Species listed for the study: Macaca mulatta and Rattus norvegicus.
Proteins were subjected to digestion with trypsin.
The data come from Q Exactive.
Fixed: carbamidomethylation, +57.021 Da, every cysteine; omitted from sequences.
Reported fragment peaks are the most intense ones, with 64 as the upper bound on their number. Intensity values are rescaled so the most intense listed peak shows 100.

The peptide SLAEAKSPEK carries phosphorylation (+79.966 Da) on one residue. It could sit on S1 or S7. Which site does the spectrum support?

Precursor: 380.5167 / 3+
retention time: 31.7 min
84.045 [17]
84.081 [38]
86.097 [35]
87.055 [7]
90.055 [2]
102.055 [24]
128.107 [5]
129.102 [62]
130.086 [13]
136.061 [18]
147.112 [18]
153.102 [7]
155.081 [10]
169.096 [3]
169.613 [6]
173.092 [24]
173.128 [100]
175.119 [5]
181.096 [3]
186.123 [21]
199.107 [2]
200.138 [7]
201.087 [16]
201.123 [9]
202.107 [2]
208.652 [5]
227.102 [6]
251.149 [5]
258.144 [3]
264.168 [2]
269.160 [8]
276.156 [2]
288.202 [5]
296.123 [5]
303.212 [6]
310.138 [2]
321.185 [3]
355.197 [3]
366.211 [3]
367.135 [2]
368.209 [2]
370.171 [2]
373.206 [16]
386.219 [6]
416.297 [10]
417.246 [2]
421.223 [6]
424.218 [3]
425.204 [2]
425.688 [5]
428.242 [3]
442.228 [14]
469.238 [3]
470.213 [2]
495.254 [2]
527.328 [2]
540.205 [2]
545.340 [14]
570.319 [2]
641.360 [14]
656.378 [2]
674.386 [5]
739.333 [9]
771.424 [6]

S7 is the modified position, so the peptide reads SLAEAKS(ph)PEK. b(2) at 201.123, y(6)(2+) at 370.171 and y(6) at 739.333 will fit S7 but will not fit S1.

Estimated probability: 99%
Identified fragments:
147.112  y(1)
276.156  y(2)
373.206  y(3)
540.205  y(4)
739.333  y(6)
370.171  y(6)(2+)
470.213  y(8)(2+)
201.123  b(2)
129.102  y(1)-H2O
130.086  y(1)-NH3
258.144  y(2)-H2O
355.197  y(3)-H2O
442.228  y(4)-H3PO4
570.319  y(5)-H3PO4
641.360  y(6)-H3PO4
321.185  y(6)-H3PO4(2+)
425.688  y(7)-H2O(2+)
421.223  y(8)-H3PO4(2+)
173.128  a(2)
367.135  internal AKS(ph)
84.045  E-H2O immonium
84.081  K-NH3 immonium
86.097  L/I immonium
102.055  E immonium